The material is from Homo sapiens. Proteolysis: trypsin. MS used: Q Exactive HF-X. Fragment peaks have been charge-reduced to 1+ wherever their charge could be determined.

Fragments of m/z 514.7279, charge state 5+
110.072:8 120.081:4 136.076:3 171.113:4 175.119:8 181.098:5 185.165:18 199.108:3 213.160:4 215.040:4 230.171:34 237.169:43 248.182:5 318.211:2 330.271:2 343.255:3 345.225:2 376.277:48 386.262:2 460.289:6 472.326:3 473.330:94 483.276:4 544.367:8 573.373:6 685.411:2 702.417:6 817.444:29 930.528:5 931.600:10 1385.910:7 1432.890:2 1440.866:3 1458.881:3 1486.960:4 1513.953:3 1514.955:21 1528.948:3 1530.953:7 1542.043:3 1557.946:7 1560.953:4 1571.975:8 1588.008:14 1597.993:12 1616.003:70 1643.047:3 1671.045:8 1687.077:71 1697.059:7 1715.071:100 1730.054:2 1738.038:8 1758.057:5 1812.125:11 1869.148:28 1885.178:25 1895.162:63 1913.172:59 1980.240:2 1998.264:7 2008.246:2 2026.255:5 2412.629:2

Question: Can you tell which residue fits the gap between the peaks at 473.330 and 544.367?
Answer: The distance between the peaks is 71.037, which fits the residue mass of alanine (A), 71.037.

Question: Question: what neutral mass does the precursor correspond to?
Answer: The calculation (m/z − 1.00728) × 5 returns 2568.603 Da.

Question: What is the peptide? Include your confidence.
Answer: (+229.16)-LGSSK(+229.16)PK(+229.16)ETVPTLAPK(+229.16)
Probability: 99%

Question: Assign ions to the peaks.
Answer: 376.277 y1, 473.330 y2, 237.169 y2(2+), 544.367 y3, 343.255 b1, 931.600 b5, 1385.910 b7, 1514.955 b8, 1616.003 b9, 1715.071 b10, 1812.125 b11, 1913.172 b12, 2026.255 b13, 1597.993 b9-H2O, 1697.059 b10-H2O, 1895.162 b12-H2O, 2008.246 b13-H2O, 1486.960 a8, 1588.008 a9, 1687.077 a10, 1885.178 a12, 1998.264 a13, 171.113 int. PT-CO, 181.098 int. PT-H2O, 199.108 int. PT, 685.411 int. PK(+229.16)ET, 230.171 whole tag

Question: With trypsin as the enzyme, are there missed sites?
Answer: 1; cleavage was missed after K7.

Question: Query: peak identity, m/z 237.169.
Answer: For m/z 237.169, the assignment is y2(2+): the last 2 residues (PK), charge 2+.

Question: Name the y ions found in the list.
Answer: y1, y2 and y3.

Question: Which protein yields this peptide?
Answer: PEST proteolytic signal-containing nuclear protein (PCNP, Q8WW12), residues 90 to 105.